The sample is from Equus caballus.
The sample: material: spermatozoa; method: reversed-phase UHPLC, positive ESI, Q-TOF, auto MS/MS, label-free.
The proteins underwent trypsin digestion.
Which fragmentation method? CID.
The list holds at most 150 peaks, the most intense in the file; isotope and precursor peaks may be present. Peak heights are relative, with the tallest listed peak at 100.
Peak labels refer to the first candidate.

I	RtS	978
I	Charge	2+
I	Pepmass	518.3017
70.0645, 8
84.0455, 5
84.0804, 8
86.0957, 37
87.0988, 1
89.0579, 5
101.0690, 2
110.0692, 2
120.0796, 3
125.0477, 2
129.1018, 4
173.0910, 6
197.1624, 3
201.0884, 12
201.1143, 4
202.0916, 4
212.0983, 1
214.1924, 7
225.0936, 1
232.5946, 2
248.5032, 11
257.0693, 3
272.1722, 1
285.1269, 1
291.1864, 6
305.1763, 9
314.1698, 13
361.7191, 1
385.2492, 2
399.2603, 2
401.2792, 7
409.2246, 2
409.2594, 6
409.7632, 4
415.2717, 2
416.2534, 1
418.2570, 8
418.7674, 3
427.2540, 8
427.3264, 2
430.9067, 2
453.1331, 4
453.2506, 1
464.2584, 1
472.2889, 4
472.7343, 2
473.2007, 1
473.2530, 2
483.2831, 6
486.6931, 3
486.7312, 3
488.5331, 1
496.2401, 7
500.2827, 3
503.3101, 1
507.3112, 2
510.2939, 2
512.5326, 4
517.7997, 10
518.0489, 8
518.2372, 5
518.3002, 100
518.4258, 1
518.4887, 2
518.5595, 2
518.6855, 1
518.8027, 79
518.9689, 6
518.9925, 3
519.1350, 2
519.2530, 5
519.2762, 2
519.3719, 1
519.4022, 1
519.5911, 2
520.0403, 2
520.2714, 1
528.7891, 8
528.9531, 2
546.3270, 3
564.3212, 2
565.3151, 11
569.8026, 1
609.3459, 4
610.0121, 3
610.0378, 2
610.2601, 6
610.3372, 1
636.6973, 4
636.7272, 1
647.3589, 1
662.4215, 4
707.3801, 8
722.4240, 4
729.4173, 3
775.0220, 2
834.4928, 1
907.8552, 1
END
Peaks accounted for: 272.17 is y2, 385.25 is y3, 472.29 is y4, 609.35 is y5, 305.18 is y5^2+, 722.42 is y6, 361.72 is y6^2+, 418.26 is y7^2+, 201.09 is b2, 314.17 is b3, 427.25 is b4, 564.32 is b5, 409.26 is y7-18^2+, 173.09 is a2, 399.26 is a4, 518.30 is precursor^2+, 70.06 is immonium P, 84.05 is immonium E-18, 86.10 is immonium L/I, 110.07 is immonium H, 87.10 is immonium L/I M+1, 409.76 is y7-18^2+ M+1
Peptide call: AELLHSLPR (near certain, 98%)
Modifications: none
Molecular formula: C46H78N14O13
Calculated monoisotopic mass: 1034.5873 Da
Precursor mass error: +1.5 ppm
Matched intensity: 42%
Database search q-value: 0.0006
Protein: Actin like 9 (A0A3Q2HAZ2)
Residues: 400-408
Measured neutral mass: 1034.589 Da
Stretches of unproven order: A1-E2, P8-R9